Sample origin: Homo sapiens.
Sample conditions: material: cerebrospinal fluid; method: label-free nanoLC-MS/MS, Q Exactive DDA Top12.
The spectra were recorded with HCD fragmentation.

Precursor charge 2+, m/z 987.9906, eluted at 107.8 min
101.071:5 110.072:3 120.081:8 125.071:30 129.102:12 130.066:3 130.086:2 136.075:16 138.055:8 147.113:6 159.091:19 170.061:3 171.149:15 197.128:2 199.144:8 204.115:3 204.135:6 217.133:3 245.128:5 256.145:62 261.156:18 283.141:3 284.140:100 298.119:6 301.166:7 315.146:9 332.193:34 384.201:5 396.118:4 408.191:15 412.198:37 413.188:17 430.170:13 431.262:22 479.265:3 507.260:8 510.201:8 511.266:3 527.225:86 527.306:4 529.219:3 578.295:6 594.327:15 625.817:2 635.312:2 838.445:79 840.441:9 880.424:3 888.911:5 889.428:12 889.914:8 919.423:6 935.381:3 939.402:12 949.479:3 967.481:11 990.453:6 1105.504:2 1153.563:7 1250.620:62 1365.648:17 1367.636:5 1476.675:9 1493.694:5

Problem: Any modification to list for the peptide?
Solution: No modification to report.

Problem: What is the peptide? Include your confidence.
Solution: {"VVPWQDPWEPFYVAGGK": "firm, 99%"}

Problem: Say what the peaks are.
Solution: 101.071 imm. Q, 120.081 imm. F, 129.102 y1-H2O, 130.086 y1-NH3, 136.075 imm. Y, 147.113 y1, 159.091 imm. W, 171.149 a2, 197.128 int VP, 199.144 b2, 204.135 y2, 217.133 int PF-CO, 245.128 int PF, 256.145 int PW-CO, 261.156 y3, 284.140 int PW, 315.146 int WQ, 332.193 y4, 408.191 int PFY, 412.198 int PWQ, 430.170 int WQD, 431.262 y5, 507.260 int PFYV, 511.266 int VPWQ, 527.225 int PWQD, 578.295 int PFYVA, 594.327 y6, 625.817 y11^2, 838.445 y8, 949.479 y9-H2O, 967.481 y9, 1153.563 y10, 1250.620 y11, 1365.648 y12, 1476.675 y13-NH3, 1493.694 y13

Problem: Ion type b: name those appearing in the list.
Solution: b2.

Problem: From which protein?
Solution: Beta-1,4-glucuronyltransferase 1 (B4GAT1, O43505), residues 318 to 334.